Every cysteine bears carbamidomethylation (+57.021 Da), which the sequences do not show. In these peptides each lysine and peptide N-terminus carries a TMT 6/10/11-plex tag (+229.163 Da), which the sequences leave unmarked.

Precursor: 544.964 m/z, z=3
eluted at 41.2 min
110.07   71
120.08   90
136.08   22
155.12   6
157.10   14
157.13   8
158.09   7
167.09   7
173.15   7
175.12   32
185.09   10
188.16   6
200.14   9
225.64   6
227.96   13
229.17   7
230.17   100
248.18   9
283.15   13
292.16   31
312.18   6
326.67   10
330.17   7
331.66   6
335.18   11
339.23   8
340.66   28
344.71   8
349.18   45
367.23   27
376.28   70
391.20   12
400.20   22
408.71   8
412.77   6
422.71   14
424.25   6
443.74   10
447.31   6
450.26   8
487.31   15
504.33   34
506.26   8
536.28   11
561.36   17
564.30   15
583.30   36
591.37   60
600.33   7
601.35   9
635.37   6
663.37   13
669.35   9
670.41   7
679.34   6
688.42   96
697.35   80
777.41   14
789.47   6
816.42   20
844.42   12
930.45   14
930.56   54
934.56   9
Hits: {"HTDNFTPSQK": "99%"}
Elemental formula: C66[13C]8H115N17[15N]2O22
Theoretical neutral mass: 1631.8673 Da
Intensity explained: 68%
Bonds covered: 8 of 9
Observed mass: 1631.870 Da
Order not fixed by the main ion series: T2-D3
Fragment annotation: 110.07 (immonium H); 120.08 (immonium F); 157.10 (internal-PS-CO); 185.09 (internal-PS); 225.64 (b2-H2O++); 230.17 (tag ion); 283.15 (b3-H2O++); 292.16 (b3++); 339.23 (a1+); 340.66 (b4-NH3++); 344.71 (y4++); 349.18 (b4++); 367.23 (b1+); 376.28 (y1+); 422.71 (b5++); 487.31 (y2-NH3+); 504.33 (y2+); 583.30 (b3+); 591.37 (y3+); 669.35 (a4+); 670.41 (y4-H2O+); 679.34 (b4-H2O+); 688.42 (y4+); 697.35 (b4+); 789.47 (y5+); 816.42 (a5+); 844.42 (b5+)

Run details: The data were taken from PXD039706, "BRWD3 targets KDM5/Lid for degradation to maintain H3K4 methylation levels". The material is from Drosophila melanogaster. Conditions of this sample: material: embryos; time: 18-24 h after egg laying; extract: anti-HA immunoprecipitation; mixed conditions: BRWD3-HA IP and Oregon-R control IP, 3 replicates each. The proteins underwent trypsin digestion. Spectra were acquired by HCD fragmentation; the instrument was Orbitrap Fusion.